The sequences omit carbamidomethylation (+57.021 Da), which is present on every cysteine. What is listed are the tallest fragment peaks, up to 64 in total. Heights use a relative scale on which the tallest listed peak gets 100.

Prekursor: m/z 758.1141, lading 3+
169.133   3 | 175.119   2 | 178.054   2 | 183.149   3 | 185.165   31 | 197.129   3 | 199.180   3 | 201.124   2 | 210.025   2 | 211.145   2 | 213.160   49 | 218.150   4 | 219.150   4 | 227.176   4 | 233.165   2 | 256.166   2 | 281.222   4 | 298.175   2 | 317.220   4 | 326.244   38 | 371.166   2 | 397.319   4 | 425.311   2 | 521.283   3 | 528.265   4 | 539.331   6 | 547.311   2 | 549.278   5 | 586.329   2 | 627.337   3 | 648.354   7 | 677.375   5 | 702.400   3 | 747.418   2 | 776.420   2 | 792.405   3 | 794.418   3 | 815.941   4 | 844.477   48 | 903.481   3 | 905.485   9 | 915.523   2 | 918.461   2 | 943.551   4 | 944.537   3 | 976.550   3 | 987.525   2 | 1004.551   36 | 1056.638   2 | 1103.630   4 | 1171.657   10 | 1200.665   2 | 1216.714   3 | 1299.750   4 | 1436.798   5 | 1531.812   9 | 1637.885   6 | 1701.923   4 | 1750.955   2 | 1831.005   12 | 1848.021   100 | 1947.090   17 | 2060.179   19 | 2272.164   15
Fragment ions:
- VP-28 internal, 169.133
- PL-28 internal, 183.149
- a2, 185.165
- VP internal, 197.129
- LL-28 internal, 199.180
- y2-17, 201.124
- PL internal, 211.145
- b2, 213.160
- y2, 218.150
- LL internal, 227.176
- PLS internal, 298.175
- y3, 317.220
- b3, 326.244
- a4, 397.319
- b4, 425.311
- PVTTE internal, 528.265
- y5, 547.311
- PLSNH internal, 549.278
- y11^2+, 586.329
- PVTTEV internal, 627.337
- y6, 648.354
- PLSNHK internal, 677.375
- y7, 747.418
- y8, 844.477
- y17-18^2+, 915.523
- y9, 943.551
- y10, 1056.638
- y11, 1171.657
- b11, 1216.714
- y12, 1299.750
- y13, 1436.798
- y15, 1637.885
- y16, 1750.955
- y17-17, 1831.005
- y17, 1848.021
- y18, 1947.090
- y19, 2060.179
Peptide candidates: {"VLLVPLSNHKDLVPVTTEVAK": 0.99}
Elemental formula: C104H178N26O30
Calculated monoisotopic mass: 2271.3202 Da
Error: +0.1 ppm
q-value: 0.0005
Source protein: Glycine--tRNA ligase 1, mitochondrial (GRS1, P38088)
Residues: 571-591
Protein's organism: Saccharomyces cerevisiae
Order taken from the database: V1-L2, S7-N8, T17-E18, A20-K21

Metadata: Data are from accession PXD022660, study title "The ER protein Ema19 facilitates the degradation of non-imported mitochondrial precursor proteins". The study's record names Chlamydomonas reinhardtii and Saccharomyces cerevisiae. Cleavage enzyme: trypsin. Source instrument: Q Exactive HF. Charge deconvolution was applied to those fragments whose charge was readable.